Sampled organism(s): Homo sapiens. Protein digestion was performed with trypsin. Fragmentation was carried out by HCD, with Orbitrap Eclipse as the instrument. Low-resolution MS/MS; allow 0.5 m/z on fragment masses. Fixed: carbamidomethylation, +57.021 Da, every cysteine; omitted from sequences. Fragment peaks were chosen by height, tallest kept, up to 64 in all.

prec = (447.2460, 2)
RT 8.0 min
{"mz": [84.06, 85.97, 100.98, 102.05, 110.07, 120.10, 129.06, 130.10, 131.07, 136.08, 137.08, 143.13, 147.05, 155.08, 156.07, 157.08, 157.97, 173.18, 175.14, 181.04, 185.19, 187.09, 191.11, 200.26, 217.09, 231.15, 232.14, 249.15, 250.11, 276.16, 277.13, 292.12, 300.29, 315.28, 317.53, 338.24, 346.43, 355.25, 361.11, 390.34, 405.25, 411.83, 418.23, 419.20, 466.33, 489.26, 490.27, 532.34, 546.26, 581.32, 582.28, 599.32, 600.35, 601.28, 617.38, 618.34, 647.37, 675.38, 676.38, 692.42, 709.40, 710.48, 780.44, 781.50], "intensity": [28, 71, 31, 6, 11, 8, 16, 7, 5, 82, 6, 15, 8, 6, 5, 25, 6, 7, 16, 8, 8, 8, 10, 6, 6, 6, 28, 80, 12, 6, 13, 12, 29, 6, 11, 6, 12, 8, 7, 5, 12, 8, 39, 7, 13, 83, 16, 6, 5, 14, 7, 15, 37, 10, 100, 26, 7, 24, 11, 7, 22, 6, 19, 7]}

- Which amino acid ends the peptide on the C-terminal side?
  R (arginine).

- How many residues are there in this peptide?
  It contains 7 residues.

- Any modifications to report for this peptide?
  No reportable modification.

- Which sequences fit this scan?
    YLKQEGR [near certain, 99%]

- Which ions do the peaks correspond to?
  617.38 (y5); 489.26 (y4); 249.15 (a2); 85.97 (imm. L/I); 600.35 (y5-NH3); 232.14 (y2); 618.34 (y5 isotope); 157.08 (y1-H2O); 490.27 (y4 isotope); 175.14 (y1); 599.32 (y5-H2O); 277.13 (b2); 405.25 (b3); 601.28 (y5-NH3 isotope); 361.11 (y3)

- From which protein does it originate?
  Tubulin polyglutamylase TTLL5 (TTLL5, Q6EMB2), residues 302 to 308.

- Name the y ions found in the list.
  y1, y2, y3, y4 and y5.